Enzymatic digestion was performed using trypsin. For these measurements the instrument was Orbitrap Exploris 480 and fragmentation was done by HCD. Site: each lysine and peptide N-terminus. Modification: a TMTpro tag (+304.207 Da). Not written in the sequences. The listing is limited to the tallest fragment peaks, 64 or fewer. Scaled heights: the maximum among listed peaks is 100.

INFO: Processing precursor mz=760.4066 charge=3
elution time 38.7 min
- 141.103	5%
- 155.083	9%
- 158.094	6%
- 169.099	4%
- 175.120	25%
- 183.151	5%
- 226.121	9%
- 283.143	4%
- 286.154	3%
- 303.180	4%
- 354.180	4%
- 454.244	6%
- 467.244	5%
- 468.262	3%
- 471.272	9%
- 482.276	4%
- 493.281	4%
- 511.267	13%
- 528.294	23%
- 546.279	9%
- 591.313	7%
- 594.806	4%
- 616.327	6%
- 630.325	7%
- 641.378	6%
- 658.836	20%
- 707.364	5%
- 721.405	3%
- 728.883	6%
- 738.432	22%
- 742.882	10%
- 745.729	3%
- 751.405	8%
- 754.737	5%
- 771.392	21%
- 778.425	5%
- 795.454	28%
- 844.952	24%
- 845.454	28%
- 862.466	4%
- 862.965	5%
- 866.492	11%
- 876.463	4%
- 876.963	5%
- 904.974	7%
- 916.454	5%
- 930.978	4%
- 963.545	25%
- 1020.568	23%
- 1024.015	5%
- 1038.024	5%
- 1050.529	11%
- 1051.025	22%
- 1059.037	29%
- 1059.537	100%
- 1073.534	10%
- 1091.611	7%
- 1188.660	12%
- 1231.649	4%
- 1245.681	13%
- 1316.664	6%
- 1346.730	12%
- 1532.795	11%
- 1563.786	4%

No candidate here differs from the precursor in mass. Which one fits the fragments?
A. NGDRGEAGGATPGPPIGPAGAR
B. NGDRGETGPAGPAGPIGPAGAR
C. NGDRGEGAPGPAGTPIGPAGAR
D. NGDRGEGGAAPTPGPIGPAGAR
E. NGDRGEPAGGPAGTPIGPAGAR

The answer is B. For the b and y ions, the match counts are 15 for A, 30 for B, 15 for C, 17 for D and 15 for E.

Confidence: near certain
Fragment matches: {"internal-PA-CO": 141.103, "internal-GP": 155.083, "y1-NH3": 158.094, "internal-PA": 169.099, "y1": 175.120, "internal-GPA": 226.121, "internal-GPAG": 283.143, "y3-NH3": 286.154, "y3": 303.180, "y5-NH3": 454.244, "b6^2+": 467.244, "y5": 471.272, "y11^2+": 482.276, "internal-PAGPIG": 493.281, "y6-NH3": 511.267, "y6": 528.294, "b8^2+": 546.279, "b3": 591.313, "b9^2+": 594.806, "b10^2+": 630.325, "y7": 641.378, "b11^2+": 658.836, "b12^2+": 707.364, "y8-NH3": 721.405, "y8": 738.432, "b13^2+": 742.882, "p-NH3^3+": 754.737, "b14^2+": 771.392, "y9-NH3": 778.425, "y9": 795.454, "y19^2+": 844.952, "y19^2+ M+1": 845.454, "y10": 866.492, "b16^2+": 876.463, "b16^2+ M+1": 876.963, "b17^2+": 904.974, "b6-NH3": 916.454, "y21^2+": 930.978, "y11": 963.545, "y12": 1020.568, "b8-H2O": 1073.534, "y13": 1091.611, "y14": 1188.660, "y15": 1245.681, "b11": 1316.664, "y16": 1346.730, "y18": 1532.795}